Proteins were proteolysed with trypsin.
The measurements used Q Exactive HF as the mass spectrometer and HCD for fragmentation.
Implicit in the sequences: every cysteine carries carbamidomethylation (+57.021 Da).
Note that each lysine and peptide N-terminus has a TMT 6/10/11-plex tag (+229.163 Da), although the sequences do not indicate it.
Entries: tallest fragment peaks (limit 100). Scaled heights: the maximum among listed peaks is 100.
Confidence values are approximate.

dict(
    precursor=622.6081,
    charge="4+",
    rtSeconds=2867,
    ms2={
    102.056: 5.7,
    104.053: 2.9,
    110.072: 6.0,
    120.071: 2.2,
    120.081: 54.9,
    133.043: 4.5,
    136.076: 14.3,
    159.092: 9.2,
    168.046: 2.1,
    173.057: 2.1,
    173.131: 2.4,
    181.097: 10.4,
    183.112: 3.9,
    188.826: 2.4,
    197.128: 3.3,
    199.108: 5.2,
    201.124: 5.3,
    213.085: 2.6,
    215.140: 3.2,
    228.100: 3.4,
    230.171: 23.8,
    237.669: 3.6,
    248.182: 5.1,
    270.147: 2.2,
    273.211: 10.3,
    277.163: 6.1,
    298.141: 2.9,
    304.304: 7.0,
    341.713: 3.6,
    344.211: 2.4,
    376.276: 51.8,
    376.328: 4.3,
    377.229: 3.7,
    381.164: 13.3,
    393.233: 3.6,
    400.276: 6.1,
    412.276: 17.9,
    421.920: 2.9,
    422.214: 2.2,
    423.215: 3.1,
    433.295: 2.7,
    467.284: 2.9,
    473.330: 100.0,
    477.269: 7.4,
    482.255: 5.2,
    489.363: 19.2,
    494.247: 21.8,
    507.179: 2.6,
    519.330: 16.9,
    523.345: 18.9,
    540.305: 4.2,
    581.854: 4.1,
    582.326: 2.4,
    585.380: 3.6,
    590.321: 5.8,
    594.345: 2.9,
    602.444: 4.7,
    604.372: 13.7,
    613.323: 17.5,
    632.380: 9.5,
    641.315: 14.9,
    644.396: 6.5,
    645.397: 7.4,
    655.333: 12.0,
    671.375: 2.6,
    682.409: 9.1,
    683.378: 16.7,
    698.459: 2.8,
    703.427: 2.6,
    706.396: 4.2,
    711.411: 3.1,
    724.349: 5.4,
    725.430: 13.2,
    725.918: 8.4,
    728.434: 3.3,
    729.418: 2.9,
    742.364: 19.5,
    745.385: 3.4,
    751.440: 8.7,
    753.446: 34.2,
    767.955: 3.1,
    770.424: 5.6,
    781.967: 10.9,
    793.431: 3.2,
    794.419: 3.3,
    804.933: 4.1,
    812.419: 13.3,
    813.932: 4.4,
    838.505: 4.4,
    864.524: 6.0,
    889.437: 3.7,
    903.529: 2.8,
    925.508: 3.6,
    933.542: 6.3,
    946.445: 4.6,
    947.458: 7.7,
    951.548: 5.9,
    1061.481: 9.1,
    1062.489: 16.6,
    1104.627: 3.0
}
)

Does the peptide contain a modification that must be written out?
Nope.

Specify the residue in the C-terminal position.
Lysine, symbol K.

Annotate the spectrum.
376.276 → y1 +K
523.345 → y2 +F
683.378 → y3 +C
812.419 → y4 +E
925.508 → y5 +L
482.255 → b2 +HD
519.330 → b5^2 +VVK
632.380 → b7^2 +PE
421.920 → b7^3
781.967 → b9^2 +WL
838.505 → b10^2 +L
794.419 → y4-H2O
102.056 → imm E
110.072 → imm H
120.081 → imm F
133.043 → imm C(cam)
159.092 → imm W
230.171 → whole tag

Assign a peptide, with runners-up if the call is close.
HDVVKPEWLLECFK (very high)
Further peaks fit a co-eluting peptide: YFDSFGDLSSASAIM[+15.9949]GNPK (4+, m/z 621.07): y2 473.330, b2 540.305, y4 644.396, b3 655.333, b4 742.364, b5 889.437, b7 1061.481